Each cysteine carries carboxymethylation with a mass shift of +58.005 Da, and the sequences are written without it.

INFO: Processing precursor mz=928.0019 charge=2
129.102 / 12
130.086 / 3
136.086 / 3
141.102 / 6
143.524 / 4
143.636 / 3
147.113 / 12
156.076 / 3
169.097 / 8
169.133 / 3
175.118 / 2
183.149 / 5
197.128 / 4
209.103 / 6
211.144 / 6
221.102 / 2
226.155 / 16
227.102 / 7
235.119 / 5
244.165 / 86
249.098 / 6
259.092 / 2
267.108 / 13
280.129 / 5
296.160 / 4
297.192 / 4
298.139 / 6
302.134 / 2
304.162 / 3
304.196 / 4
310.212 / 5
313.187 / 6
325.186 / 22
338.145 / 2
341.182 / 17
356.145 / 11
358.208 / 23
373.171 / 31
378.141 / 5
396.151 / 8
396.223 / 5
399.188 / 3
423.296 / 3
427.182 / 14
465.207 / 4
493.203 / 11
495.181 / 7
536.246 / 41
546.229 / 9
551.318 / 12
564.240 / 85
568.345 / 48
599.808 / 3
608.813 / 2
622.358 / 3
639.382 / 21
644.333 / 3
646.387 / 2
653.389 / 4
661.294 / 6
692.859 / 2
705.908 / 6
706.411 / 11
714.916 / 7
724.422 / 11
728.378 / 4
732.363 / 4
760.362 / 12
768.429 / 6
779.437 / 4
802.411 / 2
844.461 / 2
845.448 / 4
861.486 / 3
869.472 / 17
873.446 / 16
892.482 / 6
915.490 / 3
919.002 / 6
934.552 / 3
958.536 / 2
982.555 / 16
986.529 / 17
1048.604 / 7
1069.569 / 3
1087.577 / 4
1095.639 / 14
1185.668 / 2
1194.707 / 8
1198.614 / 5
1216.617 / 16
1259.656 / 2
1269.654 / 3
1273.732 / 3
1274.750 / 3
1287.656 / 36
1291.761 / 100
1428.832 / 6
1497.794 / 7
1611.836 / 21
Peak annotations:
y1	147.11
y2	244.17
y3	358.21
y5	568.35
y6	639.38
y7	768.43
y8	869.47
y9	982.56
y10	1095.64
y11	1194.71
y12	1291.76
y12++	646.39
y13	1428.83
y13++	714.92
y14++	779.44
y16++	892.48
b2	169.10
b3	298.14
b4	427.18
b5	564.24
b6	661.29
b7	760.36
b8	873.45
b9	986.53
b10	1087.58
b11	1216.62
b11++	608.81
b12	1287.66
b12++	644.33
b13++	692.86
b14	1497.79
b15	1611.84
y1-H2O	129.10
y1-NH3	130.09
y2-H2O	226.16
y3-NH3	341.18
y5-NH3	551.32
y6-NH3	622.36
y13-H2O++	705.91
b3-H2O	280.13
b5-H2O	546.23
b10-H2O	1069.57
b11-H2O	1198.61
b11-H2O++	599.81
b12-H2O	1269.65
a2	141.10
a4	399.19
a5	536.25
a7	732.36
a8	845.45
a9	958.54
a12	1259.66
precursor-H2O++	919.00
int PV-CO	169.13
int PL-CO	183.15
int PV	197.13
int PL	211.14
int PE	227.10
int HP	235.12
int EH-H2O	249.10
int EE	259.09
int EH	267.11
int TEA	302.13
int PVL	310.21
int PLN	325.19
int PEE	356.15
int EEH-H2O	378.14
int EEH	396.15
int APLN	396.22
int PVLL	423.30
int PEEH	493.20
int PVLLTE	653.39
y13-H2O++ M+1	706.41
Peptide call: APEEHPVLLTEAPLNPK
P(correct): 99%
PTMs: none | Calculated monoisotopic mass: 1853.9887 Da | Mass error: +0.3 ppm | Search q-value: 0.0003 | Order not fixed by the main ion series: none

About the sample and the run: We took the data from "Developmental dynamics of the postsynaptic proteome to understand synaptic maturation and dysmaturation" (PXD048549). The study's record names Callithrix jacchus and Mus musculus. The sample: health: normal; time: adult; extract: postsynaptic density fraction. The sample was digested using trypsin. Instrument: Q Exactive HF-X, HCD.